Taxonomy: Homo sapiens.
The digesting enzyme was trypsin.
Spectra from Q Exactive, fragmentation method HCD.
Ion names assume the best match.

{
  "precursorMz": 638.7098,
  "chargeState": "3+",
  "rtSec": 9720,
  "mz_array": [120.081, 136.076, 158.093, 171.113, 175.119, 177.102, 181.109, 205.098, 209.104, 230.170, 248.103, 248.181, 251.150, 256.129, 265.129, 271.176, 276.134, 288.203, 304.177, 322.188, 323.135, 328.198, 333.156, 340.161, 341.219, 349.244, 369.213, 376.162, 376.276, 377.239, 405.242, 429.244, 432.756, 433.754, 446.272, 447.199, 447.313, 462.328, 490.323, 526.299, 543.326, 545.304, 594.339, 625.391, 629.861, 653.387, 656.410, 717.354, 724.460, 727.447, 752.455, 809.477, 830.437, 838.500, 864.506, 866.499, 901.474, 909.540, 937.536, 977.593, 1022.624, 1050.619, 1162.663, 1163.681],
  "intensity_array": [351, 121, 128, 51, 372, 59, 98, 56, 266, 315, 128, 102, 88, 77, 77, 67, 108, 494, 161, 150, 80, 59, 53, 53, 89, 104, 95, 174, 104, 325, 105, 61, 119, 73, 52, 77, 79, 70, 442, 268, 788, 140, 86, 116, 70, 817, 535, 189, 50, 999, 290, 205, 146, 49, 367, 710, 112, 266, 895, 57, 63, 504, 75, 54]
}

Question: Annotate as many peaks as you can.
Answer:
* 175.119 = y1 +R
* 288.203 = y2 +L
* 446.272 = y4 +TG
* 543.326 = y5 +P
* 656.410 = y6 +L
* 727.447 = y7 +A
* 864.506 = y8 +H
* 432.756 = y8++
* 977.593 = y9 +L
* 1162.663 = y12 +GGA
* 377.239 = b1 +[TMT6plex]-F
* 490.323 = b2 +L
* 653.387 = b3 +Y
* 752.455 = b4 +V
* 809.477 = b5 +G
* 866.499 = b6 +G
* 937.536 = b7 +A
* 1050.619 = b8 +L
* 594.339 = b9++ +H
* 629.861 = b10++ +A
* 158.093 = y1-NH3
* 271.176 = y2-NH3
* 328.198 = y3-NH3
* 429.244 = y4-NH3
* 526.299 = y5-NH3
* 349.244 = a1
* 462.328 = a2
* 625.391 = a3
* 724.460 = a4
* 838.500 = a6
* 909.540 = a7
* 1022.624 = a8
* 171.113 = internal GL
* 181.109 = internal HA-CO
* 209.104 = internal HA
* 251.150 = internal LH
* 256.129 = internal PTG
* 322.188 = internal ALH
* 369.213 = internal LPTG
* 120.081 = Imm-F
* 136.076 = Imm-Y
* 230.170 = cleaved tag

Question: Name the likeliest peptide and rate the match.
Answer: [TMT6plex]-FLYVGGALHALPTGLR
Match confidence: 0.99